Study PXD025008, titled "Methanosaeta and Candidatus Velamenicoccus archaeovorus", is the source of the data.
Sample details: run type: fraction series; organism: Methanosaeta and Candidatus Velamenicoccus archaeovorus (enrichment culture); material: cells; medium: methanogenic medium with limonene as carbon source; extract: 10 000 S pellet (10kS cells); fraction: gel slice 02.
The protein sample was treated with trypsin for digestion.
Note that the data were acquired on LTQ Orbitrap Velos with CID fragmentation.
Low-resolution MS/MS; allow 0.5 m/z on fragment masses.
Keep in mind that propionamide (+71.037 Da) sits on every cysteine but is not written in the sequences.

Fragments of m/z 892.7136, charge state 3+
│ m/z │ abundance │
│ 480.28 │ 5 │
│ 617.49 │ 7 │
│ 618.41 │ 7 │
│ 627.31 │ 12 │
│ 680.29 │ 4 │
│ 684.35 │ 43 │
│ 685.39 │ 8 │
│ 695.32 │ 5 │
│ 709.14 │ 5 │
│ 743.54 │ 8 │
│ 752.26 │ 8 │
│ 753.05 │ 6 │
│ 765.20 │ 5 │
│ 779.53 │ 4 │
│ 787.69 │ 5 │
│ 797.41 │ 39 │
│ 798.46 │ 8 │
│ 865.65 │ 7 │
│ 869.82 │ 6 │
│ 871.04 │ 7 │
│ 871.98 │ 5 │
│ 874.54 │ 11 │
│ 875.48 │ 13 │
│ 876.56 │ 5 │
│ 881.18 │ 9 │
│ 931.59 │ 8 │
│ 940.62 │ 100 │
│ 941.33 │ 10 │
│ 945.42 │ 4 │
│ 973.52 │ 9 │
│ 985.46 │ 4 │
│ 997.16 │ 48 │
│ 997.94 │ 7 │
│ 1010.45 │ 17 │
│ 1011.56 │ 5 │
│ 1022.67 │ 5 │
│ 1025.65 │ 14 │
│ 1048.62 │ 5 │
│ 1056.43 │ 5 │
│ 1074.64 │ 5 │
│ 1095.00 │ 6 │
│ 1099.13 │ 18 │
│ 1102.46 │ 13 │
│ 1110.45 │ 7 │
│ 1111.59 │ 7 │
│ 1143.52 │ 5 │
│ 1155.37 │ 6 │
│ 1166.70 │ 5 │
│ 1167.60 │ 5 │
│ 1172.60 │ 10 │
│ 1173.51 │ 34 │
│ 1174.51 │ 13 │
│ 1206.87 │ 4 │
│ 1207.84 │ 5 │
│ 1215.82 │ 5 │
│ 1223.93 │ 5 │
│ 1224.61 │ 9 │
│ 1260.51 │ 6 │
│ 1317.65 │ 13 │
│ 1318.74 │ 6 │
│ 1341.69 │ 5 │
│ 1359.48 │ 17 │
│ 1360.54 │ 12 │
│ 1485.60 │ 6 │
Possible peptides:
* VM(+15.99)ADDFDYEAWGSYNVIGFM(+15.99)ADK (confidence 99%)
PTMs: oxidation on M2 and oxidation on M20 | Theoretical neutral mass: 2675.1196 Da | Precursor error: -0.2 ppm | Intensity explained: 67% | Bond coverage: 10 of 22 | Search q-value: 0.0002 | Precursor neutral mass: 2675.119 Da | Stretches of unproven order: V1-F6, D7-Y8, A10-W11, G12-Y14, N15-V16, A21-K23
Peaks accounted for:
940.62,b16 2+
997.16,b17 2+
684.35,y6
797.41,y7
1173.51,b10 or y10
1099.13,b19 2+
1010.45,y9
1359.48,b11
1025.65,b18 2+
1317.65,y12
1102.46,b9
627.31,y5
1360.54,b11 iso1
1172.60,b20 2+
973.52,b8
685.39,y6 iso1
752.26,b13 2+ or y13 2+
931.59,b16-H2O 2+
798.46,y7 iso1
1318.74,y12 iso1
1155.37,b10-H2O
1485.60,b13-H2O
1011.56,y9 iso1
480.28,y4
695.32,b6
680.29,b11 2+
945.42,a8